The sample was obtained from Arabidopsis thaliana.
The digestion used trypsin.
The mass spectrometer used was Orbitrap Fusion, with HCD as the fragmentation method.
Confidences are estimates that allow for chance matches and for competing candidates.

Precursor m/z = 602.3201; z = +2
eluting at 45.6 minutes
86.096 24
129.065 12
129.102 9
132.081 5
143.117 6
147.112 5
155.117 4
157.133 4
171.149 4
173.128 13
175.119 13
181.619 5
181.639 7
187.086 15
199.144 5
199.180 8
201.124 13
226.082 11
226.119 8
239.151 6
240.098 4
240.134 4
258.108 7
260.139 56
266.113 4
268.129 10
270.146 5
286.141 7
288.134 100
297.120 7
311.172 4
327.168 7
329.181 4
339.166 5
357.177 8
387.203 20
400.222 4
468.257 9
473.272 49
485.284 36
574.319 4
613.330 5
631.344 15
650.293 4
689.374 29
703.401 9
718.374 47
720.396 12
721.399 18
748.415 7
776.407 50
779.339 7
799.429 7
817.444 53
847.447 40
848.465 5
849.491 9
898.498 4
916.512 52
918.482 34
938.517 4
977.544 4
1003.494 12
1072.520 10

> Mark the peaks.
y1 +K: 147.112
y4 +PQT: 473.272
y5 +T: 574.319
y6 +G: 631.344
y7 +S: 718.374
y8 +V: 817.444
y9 +V: 916.512
b2 +TW: 288.134
b3 +V: 387.203
y1-H2O: 129.102
y6-H2O: 613.330
y8-H2O: 799.429
y8-H2O++: 400.222
y9-H2O: 898.498
b4-H2O: 468.257
a2: 260.139
int. VV-CO: 171.149
int. VV: 199.144
int. PQ: 226.119
int. TPQ: 327.168

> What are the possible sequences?
TWVVSGTPQTK, 99%